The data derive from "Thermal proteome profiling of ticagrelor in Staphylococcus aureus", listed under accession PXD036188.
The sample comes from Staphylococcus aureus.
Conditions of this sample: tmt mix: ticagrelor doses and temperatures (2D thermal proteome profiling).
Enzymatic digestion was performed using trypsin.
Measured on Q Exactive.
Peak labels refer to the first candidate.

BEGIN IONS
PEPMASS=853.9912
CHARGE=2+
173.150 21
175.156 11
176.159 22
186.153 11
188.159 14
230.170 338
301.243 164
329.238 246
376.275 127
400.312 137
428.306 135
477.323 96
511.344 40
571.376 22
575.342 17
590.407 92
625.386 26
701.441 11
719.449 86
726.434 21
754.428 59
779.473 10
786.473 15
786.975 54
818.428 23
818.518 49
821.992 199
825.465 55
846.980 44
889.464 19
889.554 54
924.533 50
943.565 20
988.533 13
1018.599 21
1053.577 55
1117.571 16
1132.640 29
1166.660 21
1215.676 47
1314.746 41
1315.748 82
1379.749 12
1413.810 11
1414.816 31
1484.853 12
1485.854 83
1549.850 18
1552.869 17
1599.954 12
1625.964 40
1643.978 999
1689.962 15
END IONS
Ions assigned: tag ion (230.17), a1 (301.24), b1 (329.24), y1 (376.28), a2 (400.31), b2 (428.31), y2 (477.32), b3-CH4SO (511.34), b3 (575.34), y3 (590.41), b4-CH4SO (625.39), y4-H2O (701.44), y4 (719.45), b5-CH4SO (754.43), b5 (818.43), y5 (818.52), precursor-CH4SO++ (821.99), b6-CH4SO (825.47), b6 (889.46), y6 (889.55), b7-CH4SO (924.53), b7 (988.53), y7 (1018.60), b8-CH4SO (1053.58), b8 (1117.57), y8 (1132.64), b9-CH4SO (1166.66), y9-CH4SO (1215.68), y10-CH4SO (1314.75)
Possible peptides: {"[+229.1629]-VVM[+15.9949]NEAVELTK[+229.1629]": 0.99}
Modifications: a TMT 6/10/11-plex tag on the N-terminus, oxidation on M3 and a TMT 6/10/11-plex tag on K11
Formula: C69[13C]8H133N15[15N]2O23S
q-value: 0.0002
Protein: Transcription antitermination protein NusB (nusB, P65577)
Precursor neutral mass: 1705.968 Da
Order not shown by the fragments: none